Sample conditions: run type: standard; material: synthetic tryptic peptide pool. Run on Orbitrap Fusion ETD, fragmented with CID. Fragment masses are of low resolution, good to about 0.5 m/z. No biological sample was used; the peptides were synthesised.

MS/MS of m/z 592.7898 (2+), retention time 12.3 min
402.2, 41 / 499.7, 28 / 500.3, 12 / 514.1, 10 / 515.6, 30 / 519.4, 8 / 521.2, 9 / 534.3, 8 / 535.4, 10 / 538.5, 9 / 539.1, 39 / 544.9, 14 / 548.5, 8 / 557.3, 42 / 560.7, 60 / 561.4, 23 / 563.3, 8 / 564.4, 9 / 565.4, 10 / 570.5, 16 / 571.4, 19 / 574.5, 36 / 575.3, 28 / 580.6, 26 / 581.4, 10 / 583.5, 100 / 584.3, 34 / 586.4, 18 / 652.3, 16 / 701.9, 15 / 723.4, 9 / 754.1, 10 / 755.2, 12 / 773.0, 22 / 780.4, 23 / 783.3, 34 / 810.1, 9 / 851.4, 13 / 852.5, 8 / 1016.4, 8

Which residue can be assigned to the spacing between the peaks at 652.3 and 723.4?
The gap equals 71.1 and corresponds to alanine (A), which has a residue mass of 71.0.

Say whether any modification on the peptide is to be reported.
Yes, namely oxidation on M3.

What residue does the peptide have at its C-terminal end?
Lysine, symbol K.

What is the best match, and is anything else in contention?
  ADM(ox)AGALHPSAK [99%]

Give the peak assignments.
  402.2 y4
  539.1 y5
  652.3 y6
  723.4 y7
  780.4 y8
  851.4 y9
  499.7 y10++
  557.3 y11++
  783.3 b8
  521.2 y5-H2O
  548.5 y11-H2O++
  583.5 precursor-H2O++

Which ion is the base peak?
m/z 583.5 is identified as precursor-H2O++, representing the whole peptide after loss of water.

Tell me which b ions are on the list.
b8.

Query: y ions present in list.
y4, y5, y6, y7, y8, y9, y10 and y11.

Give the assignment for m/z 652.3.
For m/z 652.3, the assignment is y6: the last 6 residues (LHPSAK), charge 1+.